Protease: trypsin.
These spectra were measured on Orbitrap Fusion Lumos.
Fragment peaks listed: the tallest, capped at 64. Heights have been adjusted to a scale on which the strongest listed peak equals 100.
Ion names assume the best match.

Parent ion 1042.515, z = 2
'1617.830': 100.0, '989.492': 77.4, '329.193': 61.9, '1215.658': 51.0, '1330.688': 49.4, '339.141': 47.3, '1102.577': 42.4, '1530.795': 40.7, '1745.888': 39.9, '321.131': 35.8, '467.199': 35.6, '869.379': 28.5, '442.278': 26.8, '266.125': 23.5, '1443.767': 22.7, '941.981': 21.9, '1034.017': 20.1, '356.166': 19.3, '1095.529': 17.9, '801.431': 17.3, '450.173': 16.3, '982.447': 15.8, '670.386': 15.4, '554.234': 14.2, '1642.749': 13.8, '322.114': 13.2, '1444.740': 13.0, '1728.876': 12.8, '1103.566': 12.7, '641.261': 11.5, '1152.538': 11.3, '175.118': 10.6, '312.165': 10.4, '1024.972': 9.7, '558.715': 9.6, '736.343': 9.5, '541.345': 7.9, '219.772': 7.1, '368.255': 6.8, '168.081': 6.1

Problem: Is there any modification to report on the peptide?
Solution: No, none.

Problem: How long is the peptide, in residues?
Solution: Residues: 19.

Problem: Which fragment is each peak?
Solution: y1 (175.118), int HQ (266.125), y3-NH3 (312.165), b3-H2O (321.131), b3-NH3 (322.114), y3 (329.193), b3 (339.141), y4 (442.278), b4-NH3 (450.173), b4 (467.199), y5 (541.345), b5 (554.234), b6 (641.261), y6 (670.386), b7-H2O (736.343), y7 (801.431), b8 (869.379), y17++ (941.981), b9 (982.447), y9 (989.492), prec-NH3++ (1034.017), b10 (1095.529), y10 (1102.577), y11 (1215.658), y12 (1330.688), y13 (1443.767), y14 (1530.795), y15 (1617.830), b15 (1642.749), y16-NH3 (1728.876), y16 (1745.888)

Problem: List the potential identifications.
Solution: SNHQSSLDLLGMMEVLPGR (confidence 99%)

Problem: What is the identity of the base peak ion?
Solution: The ion y15 accounts for m/z 1617.830: the last 15 residues (SSLDLLGMMEVLPGR), charge 1+.